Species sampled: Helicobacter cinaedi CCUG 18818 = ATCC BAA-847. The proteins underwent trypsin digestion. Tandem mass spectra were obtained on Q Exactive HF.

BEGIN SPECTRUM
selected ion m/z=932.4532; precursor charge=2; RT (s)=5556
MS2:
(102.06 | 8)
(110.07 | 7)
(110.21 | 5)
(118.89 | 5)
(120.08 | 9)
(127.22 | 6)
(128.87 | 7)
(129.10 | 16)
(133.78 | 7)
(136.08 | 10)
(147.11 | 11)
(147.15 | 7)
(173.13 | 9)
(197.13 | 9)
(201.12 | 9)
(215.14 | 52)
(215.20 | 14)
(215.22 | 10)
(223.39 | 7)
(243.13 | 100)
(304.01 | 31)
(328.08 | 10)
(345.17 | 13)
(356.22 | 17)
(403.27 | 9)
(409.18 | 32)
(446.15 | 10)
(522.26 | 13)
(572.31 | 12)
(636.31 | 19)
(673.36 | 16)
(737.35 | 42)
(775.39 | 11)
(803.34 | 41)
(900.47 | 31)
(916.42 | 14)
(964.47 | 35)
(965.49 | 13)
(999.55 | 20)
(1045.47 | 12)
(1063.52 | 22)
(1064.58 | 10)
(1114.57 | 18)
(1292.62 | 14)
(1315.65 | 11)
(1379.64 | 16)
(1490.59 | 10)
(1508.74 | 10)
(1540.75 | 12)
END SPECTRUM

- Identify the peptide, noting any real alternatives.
  LELESNDVNLTNIM[+15.9949]DK [confident, 99%]

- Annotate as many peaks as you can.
  102.06 -> imm E, 129.10 -> y1-H2O, 147.11 -> y1, 215.14 -> a2, 243.13 -> b2, 345.17 -> y3-CH4SO, 356.22 -> b3, 409.18 -> y3, 522.26 -> y4, 572.31 -> y5-CH4SO, 636.31 -> y5, 673.36 -> y6-CH4SO, 737.35 -> y6, 900.47 -> y8-CH4SO, 964.47 -> y8, 999.55 -> y9-CH4SO, 1063.52 -> y9, 1292.62 -> y11, 1315.65 -> y12-CH4SO, 1379.64 -> y12